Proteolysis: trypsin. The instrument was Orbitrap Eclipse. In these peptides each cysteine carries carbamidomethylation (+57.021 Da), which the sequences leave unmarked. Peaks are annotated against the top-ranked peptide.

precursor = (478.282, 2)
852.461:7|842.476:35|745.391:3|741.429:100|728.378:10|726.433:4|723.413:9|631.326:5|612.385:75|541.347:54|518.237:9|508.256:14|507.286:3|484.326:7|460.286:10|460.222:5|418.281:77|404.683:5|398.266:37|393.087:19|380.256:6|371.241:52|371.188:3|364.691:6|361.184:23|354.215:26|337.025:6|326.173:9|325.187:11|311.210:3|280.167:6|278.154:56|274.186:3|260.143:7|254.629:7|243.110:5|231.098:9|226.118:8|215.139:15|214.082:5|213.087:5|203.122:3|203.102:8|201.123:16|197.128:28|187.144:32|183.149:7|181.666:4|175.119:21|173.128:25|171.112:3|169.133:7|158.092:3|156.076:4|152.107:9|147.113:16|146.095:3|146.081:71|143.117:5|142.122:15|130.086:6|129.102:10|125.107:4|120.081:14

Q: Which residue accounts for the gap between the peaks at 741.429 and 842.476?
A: Observed difference: 101.047. Matching residue: threonine (T). Residue mass: 101.048.

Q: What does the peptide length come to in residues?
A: Number of residues: 9.

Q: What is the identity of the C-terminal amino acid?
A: Arginine, R.

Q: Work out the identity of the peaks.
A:
- 143.117: int(GI-CO)
- 158.092: y1-NH3
- 171.112: int(GI)
- 175.119: y1
- 187.144: a2
- 197.128: b2-H2O
- 203.102: int(TE-CO)
- 213.087: int(TE-H2O)
- 215.139: b2
- 231.098: int(TE)
- 274.186: y2
- 326.173: b3-H2O
- 354.215: y3-NH3
- 371.241: y3
- 484.326: y4
- 541.347: y5
- 612.385: y6
- 723.413: y7-H2O
- 741.429: y7
- 842.476: y8

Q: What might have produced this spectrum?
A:
* LTEAGIPVR (prob. 99%)

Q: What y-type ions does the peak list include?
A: y1, y2, y3, y4, y5, y6, y7 and y8.